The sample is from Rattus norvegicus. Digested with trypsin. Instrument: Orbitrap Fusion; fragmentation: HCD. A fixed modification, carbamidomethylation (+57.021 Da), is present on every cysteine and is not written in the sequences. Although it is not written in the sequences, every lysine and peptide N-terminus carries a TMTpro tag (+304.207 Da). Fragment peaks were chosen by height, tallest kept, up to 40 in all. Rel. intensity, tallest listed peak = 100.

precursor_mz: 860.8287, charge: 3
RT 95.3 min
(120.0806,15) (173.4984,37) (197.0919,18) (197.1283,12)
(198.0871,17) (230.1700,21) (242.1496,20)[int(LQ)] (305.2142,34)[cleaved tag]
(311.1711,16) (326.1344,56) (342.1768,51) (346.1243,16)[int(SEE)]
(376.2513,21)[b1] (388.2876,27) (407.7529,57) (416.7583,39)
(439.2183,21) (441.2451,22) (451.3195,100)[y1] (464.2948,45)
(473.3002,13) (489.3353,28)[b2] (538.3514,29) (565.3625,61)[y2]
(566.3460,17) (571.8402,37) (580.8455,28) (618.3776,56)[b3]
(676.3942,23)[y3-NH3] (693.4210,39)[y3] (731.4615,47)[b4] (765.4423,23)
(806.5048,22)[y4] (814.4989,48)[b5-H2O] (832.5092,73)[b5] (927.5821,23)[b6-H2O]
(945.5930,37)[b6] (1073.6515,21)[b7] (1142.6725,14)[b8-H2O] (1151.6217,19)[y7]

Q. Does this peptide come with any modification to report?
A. No, there is none to report.

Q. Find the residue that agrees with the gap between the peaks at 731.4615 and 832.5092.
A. The residue mass of threonine (T) is 101.0477, which matches the gap of 101.0477.

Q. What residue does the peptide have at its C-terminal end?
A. It is lysine (K).

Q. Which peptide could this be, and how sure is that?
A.
- AIELTLQSLGVSEELQNK (almost certain)